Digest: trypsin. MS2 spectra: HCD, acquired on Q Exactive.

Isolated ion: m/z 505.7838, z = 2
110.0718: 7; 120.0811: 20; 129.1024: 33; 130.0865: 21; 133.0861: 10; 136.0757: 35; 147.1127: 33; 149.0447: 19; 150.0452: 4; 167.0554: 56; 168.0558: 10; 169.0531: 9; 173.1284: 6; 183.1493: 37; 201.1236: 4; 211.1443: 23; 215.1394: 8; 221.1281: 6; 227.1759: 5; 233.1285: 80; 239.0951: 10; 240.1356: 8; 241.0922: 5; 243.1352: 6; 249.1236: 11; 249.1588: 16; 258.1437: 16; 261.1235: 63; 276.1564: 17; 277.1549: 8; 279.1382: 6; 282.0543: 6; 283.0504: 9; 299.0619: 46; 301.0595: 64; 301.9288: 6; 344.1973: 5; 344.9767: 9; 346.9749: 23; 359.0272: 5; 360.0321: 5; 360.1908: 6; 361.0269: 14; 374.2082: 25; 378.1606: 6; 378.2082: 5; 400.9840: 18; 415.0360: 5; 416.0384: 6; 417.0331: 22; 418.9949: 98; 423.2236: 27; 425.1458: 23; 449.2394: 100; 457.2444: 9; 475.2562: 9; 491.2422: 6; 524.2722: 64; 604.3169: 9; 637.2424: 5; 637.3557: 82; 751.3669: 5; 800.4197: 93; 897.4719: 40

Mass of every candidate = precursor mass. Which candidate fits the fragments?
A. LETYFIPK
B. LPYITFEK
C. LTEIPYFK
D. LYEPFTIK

B - LPYITFEK. The b and y ion matches total 4 for A, 10 for B, 5 for C and 5 for D.

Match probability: 99%
Explained peaks:
147.1127 → y1
276.1564 → y2
423.2236 → y3
524.2722 → y4
637.3557 → y5
800.4197 → y6
897.4719 → y7
449.2394 → y7++
211.1443 → b2
374.2082 → b3
129.1024 → y1-H2O
130.0865 → y1-NH3
258.1437 → y2-H2O
183.1493 → a2
215.1394 → internal-IT
221.1281 → internal-TF-CO
233.1285 → internal-PY-CO
249.1236 → internal-TF
249.1588 → internal-YI-CO
261.1235 → internal-PY
277.1549 → internal-YI
475.2562 → internal-PYIT
751.3669 → internal-PYITFE
120.0811 → imm(F)
136.0757 → imm(Y)